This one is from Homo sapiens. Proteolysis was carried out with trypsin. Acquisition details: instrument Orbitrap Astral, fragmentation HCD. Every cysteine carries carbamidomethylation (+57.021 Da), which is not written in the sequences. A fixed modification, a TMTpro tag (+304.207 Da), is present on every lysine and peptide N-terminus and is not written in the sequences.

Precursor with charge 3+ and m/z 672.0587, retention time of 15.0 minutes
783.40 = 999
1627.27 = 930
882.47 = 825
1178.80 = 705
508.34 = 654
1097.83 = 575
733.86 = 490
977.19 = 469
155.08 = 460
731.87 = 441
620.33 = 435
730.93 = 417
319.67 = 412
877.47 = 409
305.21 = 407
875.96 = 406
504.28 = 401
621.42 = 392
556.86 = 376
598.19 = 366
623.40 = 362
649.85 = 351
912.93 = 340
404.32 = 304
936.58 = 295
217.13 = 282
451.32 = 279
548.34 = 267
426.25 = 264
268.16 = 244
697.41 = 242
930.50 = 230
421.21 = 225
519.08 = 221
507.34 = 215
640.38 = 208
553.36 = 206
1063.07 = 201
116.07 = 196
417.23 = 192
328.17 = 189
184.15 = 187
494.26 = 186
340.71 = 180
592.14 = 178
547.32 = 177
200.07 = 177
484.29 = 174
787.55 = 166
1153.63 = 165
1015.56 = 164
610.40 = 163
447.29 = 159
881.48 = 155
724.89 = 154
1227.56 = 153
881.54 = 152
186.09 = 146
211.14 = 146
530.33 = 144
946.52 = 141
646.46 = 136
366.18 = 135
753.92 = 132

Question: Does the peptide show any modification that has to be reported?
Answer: No modification to report.

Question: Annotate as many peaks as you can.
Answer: 783.40: b3, 882.47: b4, 508.34: y2, 620.33: b2, 305.21: tag ion, 621.42: y3, 451.32: y1, 753.92: y11-NH3 2+

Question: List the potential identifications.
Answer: WEYVPLGPFLGK
P(correct): 0.99